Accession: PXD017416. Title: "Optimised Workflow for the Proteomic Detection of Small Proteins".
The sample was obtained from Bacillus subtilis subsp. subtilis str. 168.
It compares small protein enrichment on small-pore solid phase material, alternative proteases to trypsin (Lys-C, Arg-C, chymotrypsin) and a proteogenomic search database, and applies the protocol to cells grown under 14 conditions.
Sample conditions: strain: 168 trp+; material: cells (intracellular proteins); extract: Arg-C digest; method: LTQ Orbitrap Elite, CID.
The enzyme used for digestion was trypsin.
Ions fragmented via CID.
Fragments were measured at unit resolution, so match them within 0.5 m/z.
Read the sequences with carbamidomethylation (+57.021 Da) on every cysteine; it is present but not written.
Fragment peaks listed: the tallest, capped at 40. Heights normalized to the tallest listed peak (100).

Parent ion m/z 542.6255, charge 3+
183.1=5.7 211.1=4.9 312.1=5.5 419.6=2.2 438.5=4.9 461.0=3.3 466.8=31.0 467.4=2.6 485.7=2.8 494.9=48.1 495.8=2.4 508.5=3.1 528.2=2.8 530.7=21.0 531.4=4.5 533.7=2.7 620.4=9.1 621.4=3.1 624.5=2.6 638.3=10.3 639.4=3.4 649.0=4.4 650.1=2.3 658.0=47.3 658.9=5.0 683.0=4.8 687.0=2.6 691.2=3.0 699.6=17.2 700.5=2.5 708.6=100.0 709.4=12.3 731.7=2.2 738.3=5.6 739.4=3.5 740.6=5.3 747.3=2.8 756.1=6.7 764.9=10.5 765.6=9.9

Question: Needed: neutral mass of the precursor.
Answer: The value is 1624.855 Da, the product of (m/z − 1.00728) and 3.

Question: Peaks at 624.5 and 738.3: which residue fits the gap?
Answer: The gap comes to 113.8. The residue that fits is asparagine (N), residue mass 114.0.

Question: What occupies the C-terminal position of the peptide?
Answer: Lysine, written K.

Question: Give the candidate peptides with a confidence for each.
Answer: PLTPNDIHNKTFTK, almost certain

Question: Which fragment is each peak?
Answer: 624.5 [y5+], 738.3 [y6+], 494.9 [y8++], 658.0 [y11++], 708.6 [y12++], 764.9 [y13++], 211.1 [b2+], 312.1 [b3+], 638.3 [b6+], 740.6 [b13++], 699.6 [y12-H2O++], 466.8 [y12-H2O+++], 620.4 [b6-H2O+], 183.1 [a2+], 621.4 [b6-H2O+ isotope], 639.4 [b6+ isotope], 739.4 [y6+ isotope]

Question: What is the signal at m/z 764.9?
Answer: The m/z 764.9 peak is y13++, meaning the last 13 residues (LTPNDIHNKTFTK), charge 2+.

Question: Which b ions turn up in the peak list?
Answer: b2, b3, b6 and b13.

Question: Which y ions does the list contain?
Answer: y5, y6, y8, y11, y12 and y13.

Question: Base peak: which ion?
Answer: For m/z 708.6, the assignment is y12++: the last 12 residues (TPNDIHNKTFTK), charge 2+.